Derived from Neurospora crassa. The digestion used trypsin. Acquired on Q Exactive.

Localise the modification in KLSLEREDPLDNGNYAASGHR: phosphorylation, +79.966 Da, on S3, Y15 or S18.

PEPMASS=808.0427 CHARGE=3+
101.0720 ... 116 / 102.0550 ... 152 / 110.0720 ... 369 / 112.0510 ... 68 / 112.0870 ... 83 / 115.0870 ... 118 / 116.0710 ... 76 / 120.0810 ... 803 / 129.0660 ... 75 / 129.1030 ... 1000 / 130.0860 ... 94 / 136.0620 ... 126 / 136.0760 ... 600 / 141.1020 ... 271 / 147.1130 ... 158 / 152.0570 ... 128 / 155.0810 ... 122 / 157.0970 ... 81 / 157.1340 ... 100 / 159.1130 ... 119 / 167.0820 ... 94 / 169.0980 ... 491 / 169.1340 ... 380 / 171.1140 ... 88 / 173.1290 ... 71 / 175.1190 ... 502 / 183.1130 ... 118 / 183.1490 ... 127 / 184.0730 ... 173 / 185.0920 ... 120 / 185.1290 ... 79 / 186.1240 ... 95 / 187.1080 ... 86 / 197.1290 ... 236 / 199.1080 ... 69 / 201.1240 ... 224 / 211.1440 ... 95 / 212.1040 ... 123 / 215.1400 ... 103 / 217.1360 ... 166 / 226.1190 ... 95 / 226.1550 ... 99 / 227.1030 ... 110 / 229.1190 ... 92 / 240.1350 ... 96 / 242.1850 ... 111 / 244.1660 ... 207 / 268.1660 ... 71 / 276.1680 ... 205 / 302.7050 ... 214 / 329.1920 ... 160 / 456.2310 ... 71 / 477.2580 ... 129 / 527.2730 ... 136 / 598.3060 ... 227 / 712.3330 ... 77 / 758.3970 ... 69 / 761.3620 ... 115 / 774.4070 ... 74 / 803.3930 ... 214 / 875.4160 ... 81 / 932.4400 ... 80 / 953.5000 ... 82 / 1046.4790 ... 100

Result: site S3, KLS(ph)LEREDPLDNGNYAASGHR. The signal assigned to y7 at 761.3620, y8 at 875.4160 and y10 at 1046.4790 is compatible with S3 and not with Y15. Judged by y5 at 527.2730, y6 at 598.3060 and y7 at 761.3620, the fit is to S3 and not to S18.

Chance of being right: 0.99
Annotated peaks: imm E = 102.0550 | imm H = 110.0720 | imm R-NH3 = 112.0870 | imm Y = 136.0760 | y1 = 175.1190 | b2 = 242.1850 | y4 = 456.2310 | b8-H3PO4(2+) = 477.2580 | y5 = 527.2730 | y6 = 598.3060 | y7 = 761.3620 | y8 = 875.4160 | y9 = 932.4400 | b8-H3PO4 = 953.5000 | y10 = 1046.4790